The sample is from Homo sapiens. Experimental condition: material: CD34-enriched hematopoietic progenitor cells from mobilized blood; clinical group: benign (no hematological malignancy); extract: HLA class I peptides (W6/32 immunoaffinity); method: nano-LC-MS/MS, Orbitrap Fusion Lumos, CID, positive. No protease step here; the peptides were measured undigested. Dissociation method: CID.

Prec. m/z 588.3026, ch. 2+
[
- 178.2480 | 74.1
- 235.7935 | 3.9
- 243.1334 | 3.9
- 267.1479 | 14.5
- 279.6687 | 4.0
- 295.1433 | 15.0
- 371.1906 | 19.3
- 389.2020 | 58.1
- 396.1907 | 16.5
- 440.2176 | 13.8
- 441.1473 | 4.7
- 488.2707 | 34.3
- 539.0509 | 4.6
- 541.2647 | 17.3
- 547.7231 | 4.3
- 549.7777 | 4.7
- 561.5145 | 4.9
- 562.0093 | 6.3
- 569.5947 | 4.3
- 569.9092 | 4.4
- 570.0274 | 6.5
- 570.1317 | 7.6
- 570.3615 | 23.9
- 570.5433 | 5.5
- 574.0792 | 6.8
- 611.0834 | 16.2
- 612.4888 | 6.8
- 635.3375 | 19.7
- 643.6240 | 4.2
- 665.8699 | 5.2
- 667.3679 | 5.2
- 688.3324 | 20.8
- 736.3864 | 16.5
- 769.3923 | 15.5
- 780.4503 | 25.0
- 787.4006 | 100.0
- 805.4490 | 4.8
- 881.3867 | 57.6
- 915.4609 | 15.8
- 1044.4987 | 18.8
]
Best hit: YYLTFVQEL (secure)
Monoisotopic mass: 1174.5910 Da; Precursor mass error: -0.3 ppm; Share of listed intensity explained: 51%; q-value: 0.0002; Protein match: Zinc finger MYM-type protein 3 (ZMYM3, Q14202); Residues: 1160-1168; Organism: Homo sapiens; Measured neutral mass: 1174.591 Da
Peaks accounted for: 389.2020 y3, 488.2707 y4, 635.3375 y5, 736.3864 y6, 440.2176 b3, 541.2647 b4, 688.3324 b5, 787.4006 b6, 915.4609 b7, 1044.4987 b8, 243.1334 y2-H2O, 371.1906 y3-H2O, 769.3923 b6-H2O